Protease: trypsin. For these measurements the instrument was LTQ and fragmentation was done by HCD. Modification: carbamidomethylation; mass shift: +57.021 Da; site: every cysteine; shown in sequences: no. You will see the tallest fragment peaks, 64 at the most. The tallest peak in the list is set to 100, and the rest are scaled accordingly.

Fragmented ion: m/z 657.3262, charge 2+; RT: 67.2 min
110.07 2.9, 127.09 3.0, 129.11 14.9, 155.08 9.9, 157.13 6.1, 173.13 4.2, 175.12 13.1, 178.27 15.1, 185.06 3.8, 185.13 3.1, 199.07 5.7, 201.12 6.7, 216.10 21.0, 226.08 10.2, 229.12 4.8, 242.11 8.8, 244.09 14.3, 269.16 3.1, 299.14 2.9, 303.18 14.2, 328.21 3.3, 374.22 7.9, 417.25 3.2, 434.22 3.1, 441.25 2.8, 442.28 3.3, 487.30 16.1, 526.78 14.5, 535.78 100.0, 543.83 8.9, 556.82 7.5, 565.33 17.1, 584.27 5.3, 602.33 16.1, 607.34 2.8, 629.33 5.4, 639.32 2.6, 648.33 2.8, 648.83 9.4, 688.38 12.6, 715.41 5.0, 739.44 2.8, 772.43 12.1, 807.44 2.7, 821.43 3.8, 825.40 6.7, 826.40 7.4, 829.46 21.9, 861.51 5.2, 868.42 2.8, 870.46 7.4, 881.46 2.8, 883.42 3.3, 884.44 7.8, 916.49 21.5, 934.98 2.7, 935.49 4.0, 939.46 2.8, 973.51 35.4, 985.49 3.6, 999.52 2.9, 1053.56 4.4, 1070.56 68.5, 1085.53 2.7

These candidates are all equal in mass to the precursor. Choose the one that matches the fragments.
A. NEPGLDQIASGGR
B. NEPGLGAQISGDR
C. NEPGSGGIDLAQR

(C)

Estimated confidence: 99%
Peak assignments:
- 535.78: y11++
- 1070.56: y11
- 973.51: y10
- 829.46: y8
- 916.49: y9
- 216.10: a2
- 487.30: y4
- 602.33: y5
- 526.78: y11-H2O++
- 244.09: b2
- 303.18: y2
- 175.12: y1
- 772.43: y7
- 226.08: b2-H2O
- 155.08: internal PG
- 242.11: internal PGS
- 374.22: y3
- 201.12: internal ID-CO
- 157.13: internal LA-CO
- 715.41: y6
- 229.12: internal ID
- 185.13: internal LA
- 127.09: internal PG-CO
- 299.14: internal PGSG